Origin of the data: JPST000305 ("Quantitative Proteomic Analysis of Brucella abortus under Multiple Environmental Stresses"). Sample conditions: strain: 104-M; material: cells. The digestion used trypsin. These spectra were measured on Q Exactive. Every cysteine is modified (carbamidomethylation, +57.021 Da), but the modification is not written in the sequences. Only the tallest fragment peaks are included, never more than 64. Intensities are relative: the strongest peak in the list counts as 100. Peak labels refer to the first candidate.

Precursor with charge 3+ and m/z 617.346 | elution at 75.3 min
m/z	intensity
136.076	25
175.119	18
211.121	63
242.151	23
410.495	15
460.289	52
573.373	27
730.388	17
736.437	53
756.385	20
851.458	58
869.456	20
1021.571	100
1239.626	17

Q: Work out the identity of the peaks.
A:
* 175.119 = y_1
* 460.289 = y_4
* 573.373 = y_5
* 736.437 = y_6
* 851.458 = y_7
* 1021.571 = y_9
* 242.151 = b_2
* 730.388 = b_6
* 869.456 = b_8-NH3
* 136.076 = imm Y

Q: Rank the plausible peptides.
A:
  LQFLNNVGLDYLTLAR - 0.99

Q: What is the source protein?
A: UvrABC system protein A (uvrA, P0C0Z2), residues 490 to 505.

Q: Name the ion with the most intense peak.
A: m/z 1021.571 represents y_9, namely the last 9 residues (GLDYLTLAR), charge 1+.

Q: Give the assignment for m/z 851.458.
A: m/z 851.458 is identified as y_7, representing the last 7 residues (DYLTLAR), charge 1+.

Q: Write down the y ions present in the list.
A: y1, y4, y5, y6, y7 and y9.